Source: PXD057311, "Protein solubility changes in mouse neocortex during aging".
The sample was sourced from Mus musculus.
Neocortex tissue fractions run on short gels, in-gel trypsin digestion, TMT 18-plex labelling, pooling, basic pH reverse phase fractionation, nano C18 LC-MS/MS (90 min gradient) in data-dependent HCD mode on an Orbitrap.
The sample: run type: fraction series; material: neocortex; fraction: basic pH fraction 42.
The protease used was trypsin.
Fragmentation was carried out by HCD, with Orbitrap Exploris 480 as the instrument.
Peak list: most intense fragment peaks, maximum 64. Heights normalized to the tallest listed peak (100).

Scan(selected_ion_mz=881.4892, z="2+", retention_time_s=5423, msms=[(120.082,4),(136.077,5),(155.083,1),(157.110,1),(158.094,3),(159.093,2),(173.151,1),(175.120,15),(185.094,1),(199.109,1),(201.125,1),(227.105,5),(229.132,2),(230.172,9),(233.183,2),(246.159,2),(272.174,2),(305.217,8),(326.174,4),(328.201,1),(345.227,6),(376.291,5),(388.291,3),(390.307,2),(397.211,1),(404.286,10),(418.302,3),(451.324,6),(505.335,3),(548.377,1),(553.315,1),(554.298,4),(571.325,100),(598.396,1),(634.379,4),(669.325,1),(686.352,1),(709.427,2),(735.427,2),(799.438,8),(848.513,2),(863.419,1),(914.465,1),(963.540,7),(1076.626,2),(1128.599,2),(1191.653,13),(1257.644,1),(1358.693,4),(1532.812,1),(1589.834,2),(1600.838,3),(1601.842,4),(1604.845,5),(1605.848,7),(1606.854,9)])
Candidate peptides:
1. (tmtpro)-VTETLDLDPEVAR: 99%
Mods: a TMTpro tag on the N-terminus | Molecular formula: C70[13C]7H129N17[15N]2O27 | Precursor mass error: +8.9 ppm | Intensity explained: 74% | Bond coverage: 11 of 12 | Stretches of unproven order: P9-E10
Fragment annotation:
y1-H2O: 157.11
y1-NH3: 158.09
y1: 175.12
internal PE-CO: 199.11
internal PE: 227.11
y2-NH3: 229.13
y2: 246.16
cleaved tag: 305.22
internal LDP: 326.17
y3-NH3: 328.20
y3: 345.23
a1: 376.29
internal PEVA: 397.21
b1: 404.29
b2: 505.34
y5-H2O: 553.32
y5-NH3: 554.30
y5: 571.33
b3: 634.38
y6-NH3: 669.33
y6: 686.35
b4: 735.43
y7: 799.44
b5: 848.51
y8: 914.47
b6: 963.54
b7: 1076.63
y10: 1128.60
b8: 1191.65
y11: 1257.64
y12: 1358.69